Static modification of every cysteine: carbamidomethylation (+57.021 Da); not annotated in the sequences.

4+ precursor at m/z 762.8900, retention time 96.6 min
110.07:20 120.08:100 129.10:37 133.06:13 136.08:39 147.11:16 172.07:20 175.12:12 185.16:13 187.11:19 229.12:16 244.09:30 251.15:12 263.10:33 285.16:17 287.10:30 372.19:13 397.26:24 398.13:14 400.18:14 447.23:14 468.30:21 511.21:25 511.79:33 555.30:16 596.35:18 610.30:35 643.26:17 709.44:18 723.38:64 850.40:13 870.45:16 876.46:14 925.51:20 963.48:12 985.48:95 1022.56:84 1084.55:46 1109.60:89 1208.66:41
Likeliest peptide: KGNFYIFDVLDQDGN(+0.98)IVSPSEIQAHLK
Confidence: 40%
Other possibilities: KGNFYIFDVLDQDGNIVSPSEIQAHLK at M+1 (30%); KGNFYIFDVLDQ(+0.98)DGNIVSPSEIQAHLK (30%)
Observed mass: 3047.531 Da
What each peak is (top candidate):
110.07 20 imm(H)
120.08 100 imm(F)
129.10 37 y1-H2O
133.06 13 ?
136.08 39 imm(Y)
147.11 16 y1
172.07 20 internal-GN
175.12 12 ?
185.16 13 ?
187.11 19 internal-VS
229.12 16 internal-LD
244.09 30 internal-DQ
251.15 12 internal-HL
263.10 33 internal-FD
285.16 17 ?
287.10 30 ?
372.19 13 ?
397.26 24 y3
398.13 14 ?
400.18 14 ?
447.23 14 b4
468.30 21 y4
511.21 25 ?
511.79 33 y9 2+
555.30 16 y10 2+
596.35 18 y5
610.30 35 b5
643.26 17 ?
709.44 18 y6
723.38 64 b6
850.40 13 ?
870.45 16 b7
876.46 14 ?
925.51 20 y8
963.48 12 ?
985.48 95 b8
1022.56 84 y9
1084.55 46 b9
1109.60 89 y10
1208.66 41 y11

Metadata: Species sampled: Homo sapiens. Experimental condition: material: breast tumor biopsy tissue; clinical group: breast adenocarcinoma. The protease used was trypsin. Tandem mass spectra were obtained by HCD.